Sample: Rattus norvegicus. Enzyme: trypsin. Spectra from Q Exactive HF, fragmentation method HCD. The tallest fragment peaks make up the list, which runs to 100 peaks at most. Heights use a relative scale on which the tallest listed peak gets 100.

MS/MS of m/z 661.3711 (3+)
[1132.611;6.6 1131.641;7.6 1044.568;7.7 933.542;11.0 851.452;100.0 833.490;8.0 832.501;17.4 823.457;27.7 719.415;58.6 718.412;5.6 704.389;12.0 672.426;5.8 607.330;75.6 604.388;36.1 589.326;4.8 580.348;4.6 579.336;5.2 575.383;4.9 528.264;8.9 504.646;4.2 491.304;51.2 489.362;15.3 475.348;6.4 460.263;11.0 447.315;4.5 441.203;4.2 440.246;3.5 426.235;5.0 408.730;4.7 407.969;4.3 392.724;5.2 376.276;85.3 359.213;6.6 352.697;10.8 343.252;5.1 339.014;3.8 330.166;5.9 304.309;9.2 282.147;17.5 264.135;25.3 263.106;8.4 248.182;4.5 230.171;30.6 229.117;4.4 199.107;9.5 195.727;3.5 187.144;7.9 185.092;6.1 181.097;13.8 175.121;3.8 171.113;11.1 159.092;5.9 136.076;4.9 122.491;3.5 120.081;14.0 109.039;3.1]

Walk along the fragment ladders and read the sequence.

For precursor m/z 661.3711 and charge 3+: neutral mass 1981.091 Da.

Beginning at water plus a proton (19.018), read the y ions from the C-terminus:
y1 376.276: +357.258 = K(+229.16)
y2 491.304: +115.028 = D
y3 604.388: +113.084 = L/I
y4 719.415: +115.027 = D
y5 832.501: +113.086 = L/I
y6 933.542: +101.041 = T
y8 1131.641: +198.099 = a gap (could be P + T, in either order)
The whole peptide (MH+) lies 850.46 above the last y ion, matching an unresolved gap

Reading the b ions from the N-terminus, with a proton (1.007) as the start:
b1 359.213: +358.206 = E with the terminal +229.16
b2 460.263: +101.050 = T
b3 607.330: +147.067 = F
b4 704.389: +97.059 = P
b5 851.452: +147.063 = F

So far the sequence reads (+229.16)-ETFPF{198.099}TLDLDK(+229.16), with masses in place of the unread parts. Each L may be isoleucine.

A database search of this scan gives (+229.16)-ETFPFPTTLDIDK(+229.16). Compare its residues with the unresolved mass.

Gap 198.099 -> PT (198.100)
The whole peptide comes to 1981.081 Da, against 1981.091 measured.

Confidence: 99%
Fragment annotation: imm(F) 120.081, int PT-CO 171.113, int PT-H2O 181.097, int PT 199.107, int LD 229.117, intact tag 230.171, int TLD 330.166, b1 359.213, y1 376.276, b2 460.263, y2 491.304, int PTTLD 528.264, a3 579.336, b3-H2O 589.326, y3 604.388, b3 607.330, b4 704.389, y4 719.415, a5 823.457, y5 832.501, b5 851.452, y6 933.542, y8 1131.641